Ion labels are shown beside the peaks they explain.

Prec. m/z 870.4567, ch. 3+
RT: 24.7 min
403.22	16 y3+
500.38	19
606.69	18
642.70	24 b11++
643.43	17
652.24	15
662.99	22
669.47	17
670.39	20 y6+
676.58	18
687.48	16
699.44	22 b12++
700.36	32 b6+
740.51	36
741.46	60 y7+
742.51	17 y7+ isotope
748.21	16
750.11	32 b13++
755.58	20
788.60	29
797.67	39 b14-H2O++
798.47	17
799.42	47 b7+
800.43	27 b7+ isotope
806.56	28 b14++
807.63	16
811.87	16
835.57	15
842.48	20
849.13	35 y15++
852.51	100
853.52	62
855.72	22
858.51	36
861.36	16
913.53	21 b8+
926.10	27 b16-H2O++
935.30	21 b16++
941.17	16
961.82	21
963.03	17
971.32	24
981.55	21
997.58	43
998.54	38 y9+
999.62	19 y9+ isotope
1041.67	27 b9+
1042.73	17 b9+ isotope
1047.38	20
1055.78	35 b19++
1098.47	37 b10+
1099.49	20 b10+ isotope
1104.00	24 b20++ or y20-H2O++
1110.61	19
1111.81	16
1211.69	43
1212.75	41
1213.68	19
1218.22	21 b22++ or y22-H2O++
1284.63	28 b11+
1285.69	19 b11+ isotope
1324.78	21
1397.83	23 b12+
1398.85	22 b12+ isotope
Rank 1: RVEESVVNQGWITLQEAGIN[Ammonia-loss]LDR
Reliability: medium

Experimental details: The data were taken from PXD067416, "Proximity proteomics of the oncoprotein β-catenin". Sample species: Homo sapiens. Sample details: strain: HEK293T; material: cells, streptavidin pull-down of biotinylated proteins; treatment: biotin; dose: 50 µM biotin; time: 18 h biotin labelling; medium: DMEM with 10% fetal bovine serum. Proteins were digested with trypsin. Note that the data were acquired on LTQ Orbitrap Velos with CID fragmentation. Fragment tolerance: 0.5 m/z.